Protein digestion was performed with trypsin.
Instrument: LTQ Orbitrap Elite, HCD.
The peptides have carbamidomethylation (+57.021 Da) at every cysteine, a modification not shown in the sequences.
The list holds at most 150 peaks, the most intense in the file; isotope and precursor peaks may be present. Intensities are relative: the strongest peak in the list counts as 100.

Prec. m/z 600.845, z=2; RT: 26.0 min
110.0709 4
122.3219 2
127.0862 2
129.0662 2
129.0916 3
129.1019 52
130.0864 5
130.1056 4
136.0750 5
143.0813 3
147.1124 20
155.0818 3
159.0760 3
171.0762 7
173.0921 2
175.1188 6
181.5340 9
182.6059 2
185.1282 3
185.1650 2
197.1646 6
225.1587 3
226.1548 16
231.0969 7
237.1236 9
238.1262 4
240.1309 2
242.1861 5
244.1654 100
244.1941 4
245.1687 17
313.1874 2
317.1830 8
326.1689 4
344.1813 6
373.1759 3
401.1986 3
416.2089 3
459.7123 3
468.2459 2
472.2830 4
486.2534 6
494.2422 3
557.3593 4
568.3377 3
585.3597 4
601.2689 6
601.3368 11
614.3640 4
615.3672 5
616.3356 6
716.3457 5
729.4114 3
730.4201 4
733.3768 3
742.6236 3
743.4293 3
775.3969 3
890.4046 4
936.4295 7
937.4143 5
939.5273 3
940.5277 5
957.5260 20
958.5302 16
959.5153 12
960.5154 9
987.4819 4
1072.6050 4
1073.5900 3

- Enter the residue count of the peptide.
  It contains 11 residues.

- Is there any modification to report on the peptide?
  Modifications to report: none.

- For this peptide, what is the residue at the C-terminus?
  Residue: lysine (K).

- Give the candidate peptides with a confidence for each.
  #1 KLTELGTVDPK 0.99

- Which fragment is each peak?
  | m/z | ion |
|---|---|
| 129.1019 | y1-H2O |
| 130.0864 | y1-NH3 |
| 130.1056 | y1-H2O iso1 |
| 147.1124 | y1 |
| 159.0760 | GT internal |
| 225.1587 | b2-NH3 |
| 226.1548 | y2-H2O |
| 231.0969 | TE internal |
| 242.1861 | b2 |
| 244.1654 | y2 |
| 245.1687 | y2 iso1 |
| 326.1689 | LTE-H2O internal |
| 344.1813 | LTE internal |
| 472.2830 | b4 |
| 568.3377 | b5-NH3 |
| 585.3597 | b5 |
| 616.3356 | y6 |
| 729.4114 | y7 |
| 743.4293 | b7 |
| 939.5273 | b9-H2O |
| 957.5260 | b9 |
| 958.5302 | b9 iso1 |
| 959.5153 | y9 |
| 960.5154 | y9 iso1 |

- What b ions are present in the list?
  b2, b4, b5, b7 and b9.

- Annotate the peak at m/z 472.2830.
  m/z 472.2830 = b4; the first 4 residues (KLTE), charge 1+.

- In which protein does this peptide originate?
  Ras GTPase-activating-like protein IQGAP1 (Iqgap1, Q9JKF1), residues 1465 to 1475.

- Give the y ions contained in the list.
  y1, y2, y6, y7 and y9.